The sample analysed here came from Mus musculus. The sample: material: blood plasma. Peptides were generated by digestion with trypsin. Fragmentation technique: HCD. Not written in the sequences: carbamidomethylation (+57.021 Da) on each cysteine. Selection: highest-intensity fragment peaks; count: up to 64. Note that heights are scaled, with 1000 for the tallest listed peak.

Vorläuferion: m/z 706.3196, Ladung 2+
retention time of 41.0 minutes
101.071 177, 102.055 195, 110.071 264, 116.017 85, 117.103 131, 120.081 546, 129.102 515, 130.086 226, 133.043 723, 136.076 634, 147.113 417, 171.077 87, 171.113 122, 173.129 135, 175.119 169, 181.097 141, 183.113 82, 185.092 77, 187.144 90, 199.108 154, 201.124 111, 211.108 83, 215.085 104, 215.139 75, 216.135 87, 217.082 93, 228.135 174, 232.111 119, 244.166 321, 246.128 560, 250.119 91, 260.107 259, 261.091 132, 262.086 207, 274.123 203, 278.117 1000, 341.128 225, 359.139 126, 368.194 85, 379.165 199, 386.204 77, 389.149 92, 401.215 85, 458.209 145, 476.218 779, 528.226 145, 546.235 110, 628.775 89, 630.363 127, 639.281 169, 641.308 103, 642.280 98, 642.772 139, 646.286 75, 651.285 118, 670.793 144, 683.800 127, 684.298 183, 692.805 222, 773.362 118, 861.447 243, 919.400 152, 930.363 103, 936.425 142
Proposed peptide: CINGTINYPTCV [high]
Mods: only the fixed ones
Calculated mass: 1410.6272 Da
Mass error: -1.8 ppm
Matched intensity: 53%
Bonds covered: 6 of 11
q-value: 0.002
Measured neutral mass: 1410.625 Da
Ion assignments:
a1+ 133.043
imm(Y) 136.076
internal-PT-CO 171.113
internal-PT-H2O 181.097
internal-TI-CO 187.144
internal-PT 199.108
internal-TI 215.139
internal-IN 228.135
a2+ 246.128
y2-H2O+ 260.107
internal-TC 262.086
b2+ 274.123
y2+ 278.117
internal-PTC-H2O 341.128
internal-PTC 359.139
y3+ 379.165
internal-INGT 386.204
y4-H2O+ 458.209
y4+ 476.218
b5-H2O+ 528.226
b5+ 546.235
y5+ 639.281
b6-H2O+ 641.308
b7+ 773.362
b8-NH3+ 919.400
b8+ 936.425